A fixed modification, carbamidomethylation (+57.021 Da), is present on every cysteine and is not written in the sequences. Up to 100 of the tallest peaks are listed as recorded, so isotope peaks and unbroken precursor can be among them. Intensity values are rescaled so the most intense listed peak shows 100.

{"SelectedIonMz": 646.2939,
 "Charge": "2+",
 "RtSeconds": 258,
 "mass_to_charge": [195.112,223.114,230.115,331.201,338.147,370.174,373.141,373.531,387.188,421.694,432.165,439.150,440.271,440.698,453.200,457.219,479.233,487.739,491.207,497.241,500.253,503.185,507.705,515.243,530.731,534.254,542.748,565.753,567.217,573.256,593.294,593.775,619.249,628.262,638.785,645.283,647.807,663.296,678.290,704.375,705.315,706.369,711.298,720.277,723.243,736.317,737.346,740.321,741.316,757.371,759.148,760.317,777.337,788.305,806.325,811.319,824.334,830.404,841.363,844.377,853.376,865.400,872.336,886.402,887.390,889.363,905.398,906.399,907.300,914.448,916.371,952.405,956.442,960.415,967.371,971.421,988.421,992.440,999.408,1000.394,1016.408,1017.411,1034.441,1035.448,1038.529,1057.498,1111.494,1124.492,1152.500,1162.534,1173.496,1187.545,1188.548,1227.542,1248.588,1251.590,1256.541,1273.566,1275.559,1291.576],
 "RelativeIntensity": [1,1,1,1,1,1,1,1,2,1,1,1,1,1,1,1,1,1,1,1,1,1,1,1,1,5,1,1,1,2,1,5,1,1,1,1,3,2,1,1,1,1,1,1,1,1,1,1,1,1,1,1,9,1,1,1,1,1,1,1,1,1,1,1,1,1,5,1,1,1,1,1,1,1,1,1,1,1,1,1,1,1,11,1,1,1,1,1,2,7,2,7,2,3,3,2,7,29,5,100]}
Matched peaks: 534.254 y4 | 663.296 y5 +E | 777.337 y6 +N | 905.398 y7 +Q | 453.200 y7++ | 1034.441 y8 +E | 1162.534 y9 +K | 387.188 b3 +EKE | 515.243 b4 +Q | 988.421 b8 | 760.317 y6-NH3 | 887.390 y7-H2O | 573.256 y9-NH3++ | 497.241 b4-H2O | 740.321 b6-H2O | 841.363 b7-H2O | 1291.576 precursor | 906.399 y7 iso1 | 1035.448 y8 iso1
Candidates, best first: {"EKEQNETEER": "99%"}
Molecular formula: C50H82N16O24; Calculated monoisotopic mass: 1290.5688 Da; Mass error: +3.5 ppm; Share of listed intensity explained: 58%; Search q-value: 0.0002; Residues the ladder does not order: T7-E8, E9-R10

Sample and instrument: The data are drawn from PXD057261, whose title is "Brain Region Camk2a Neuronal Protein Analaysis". Sample from Mus musculus. Sample details: extract: BONCAT-labelled protein enrichment (DBCO beads). enzyme=trypsin. Spectra from timsTOF Pro.